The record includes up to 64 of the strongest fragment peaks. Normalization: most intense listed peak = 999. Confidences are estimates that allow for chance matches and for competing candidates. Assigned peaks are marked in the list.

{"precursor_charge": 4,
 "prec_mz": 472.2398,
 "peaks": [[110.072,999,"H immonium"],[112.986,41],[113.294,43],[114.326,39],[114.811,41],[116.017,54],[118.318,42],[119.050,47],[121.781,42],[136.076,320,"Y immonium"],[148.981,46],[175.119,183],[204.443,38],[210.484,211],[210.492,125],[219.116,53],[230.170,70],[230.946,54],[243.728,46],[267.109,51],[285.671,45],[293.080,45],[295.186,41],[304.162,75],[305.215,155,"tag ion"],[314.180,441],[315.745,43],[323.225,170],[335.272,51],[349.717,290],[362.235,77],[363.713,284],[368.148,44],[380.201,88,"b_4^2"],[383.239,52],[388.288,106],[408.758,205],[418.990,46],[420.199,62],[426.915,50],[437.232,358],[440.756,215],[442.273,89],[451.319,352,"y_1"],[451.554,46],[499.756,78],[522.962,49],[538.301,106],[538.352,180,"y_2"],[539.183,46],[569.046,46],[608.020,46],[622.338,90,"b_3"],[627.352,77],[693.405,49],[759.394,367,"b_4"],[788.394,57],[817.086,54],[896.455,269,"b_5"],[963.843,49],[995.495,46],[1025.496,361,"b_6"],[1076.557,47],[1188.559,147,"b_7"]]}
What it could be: {"[+304.2071]-STEHHEYC[+57.0215]SK[+304.2071]": 0.99}
Modifications: a TMTpro tag on the N-terminus, carbamidomethylation on C8 and a TMTpro tag on K10
Share of listed intensity explained: 41%
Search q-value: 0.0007
Protein: Complement component C6-like isoform X1 (LOC103059215, A0A9F2R9K7)
Protein positions: 413-422
Organism: Python bivittatus
Neutral mass: 1884.930 Da
Order not shown by the fragments: S1-E3

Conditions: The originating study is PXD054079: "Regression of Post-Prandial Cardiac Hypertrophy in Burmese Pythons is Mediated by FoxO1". The sample is from Python bivittatus. Sample conditions: material: heart ventricle tissue; mixed: pooled feeding timepoints (TMT multiplex). Proteolytic enzyme: trypsin. The data come from Q Exactive HF-X. The software merged each recognised isotope cluster into one peak at charge 1.